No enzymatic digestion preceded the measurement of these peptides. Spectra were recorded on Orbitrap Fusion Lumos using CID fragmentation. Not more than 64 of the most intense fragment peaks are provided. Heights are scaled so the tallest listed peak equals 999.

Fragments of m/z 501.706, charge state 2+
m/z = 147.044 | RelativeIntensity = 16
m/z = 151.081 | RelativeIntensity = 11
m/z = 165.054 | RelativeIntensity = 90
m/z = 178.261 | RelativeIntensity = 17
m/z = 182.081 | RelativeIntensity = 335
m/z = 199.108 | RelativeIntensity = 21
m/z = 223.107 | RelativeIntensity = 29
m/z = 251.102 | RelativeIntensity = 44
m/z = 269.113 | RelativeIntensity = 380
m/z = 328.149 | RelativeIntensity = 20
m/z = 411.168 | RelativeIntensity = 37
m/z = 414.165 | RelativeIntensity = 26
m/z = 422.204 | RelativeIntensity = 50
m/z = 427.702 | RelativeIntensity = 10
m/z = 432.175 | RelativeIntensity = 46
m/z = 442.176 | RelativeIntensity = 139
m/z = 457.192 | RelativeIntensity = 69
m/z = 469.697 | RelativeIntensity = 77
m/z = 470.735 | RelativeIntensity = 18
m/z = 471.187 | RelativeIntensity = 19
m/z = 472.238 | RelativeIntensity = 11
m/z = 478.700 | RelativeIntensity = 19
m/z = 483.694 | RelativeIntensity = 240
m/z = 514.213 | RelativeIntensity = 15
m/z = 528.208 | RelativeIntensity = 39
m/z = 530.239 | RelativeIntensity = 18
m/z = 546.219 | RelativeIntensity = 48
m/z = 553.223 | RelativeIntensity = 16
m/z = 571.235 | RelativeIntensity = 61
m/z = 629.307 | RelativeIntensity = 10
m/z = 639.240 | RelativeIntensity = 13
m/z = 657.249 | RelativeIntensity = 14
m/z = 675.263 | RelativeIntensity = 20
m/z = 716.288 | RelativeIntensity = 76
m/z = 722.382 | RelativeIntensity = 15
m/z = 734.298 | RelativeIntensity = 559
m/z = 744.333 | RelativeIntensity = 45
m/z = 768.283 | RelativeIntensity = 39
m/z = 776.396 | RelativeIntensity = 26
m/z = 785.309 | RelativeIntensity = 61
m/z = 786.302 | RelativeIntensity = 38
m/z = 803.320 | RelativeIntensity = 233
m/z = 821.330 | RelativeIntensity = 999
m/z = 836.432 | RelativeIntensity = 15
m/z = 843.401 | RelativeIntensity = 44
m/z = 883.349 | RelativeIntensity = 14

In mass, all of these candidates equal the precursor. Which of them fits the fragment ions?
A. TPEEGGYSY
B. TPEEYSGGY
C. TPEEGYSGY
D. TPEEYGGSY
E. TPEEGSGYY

Best fit: A
Matched b and y ions per candidate: 12 for A, 7 for B, 8 for C, 9 for D and 8 for E.

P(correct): 0.99
Peak identities:
b8: 821.330
b7: 734.298
y2: 269.113
y1: 182.081
b8-H2O: 803.320
b7-H2O: 716.288
b4: 457.192
b6: 571.235
y5: 546.219
y3: 432.175
y2-H2O: 251.102
y5-H2O: 528.208
y3-H2O: 414.165
b2: 199.108
y6: 675.263
b3: 328.149
y4-H2O: 471.187
b6-H2O: 553.223
b5: 514.213
y6-H2O: 657.249
y8-H2O: 883.349
Likely interfering peptide: SAVDVHINM(+15.99), 2+, precursor 501.24. Ions: b5 472.238, y4 530.239, y5 629.307, b7 722.382, y6 744.333, y7 843.401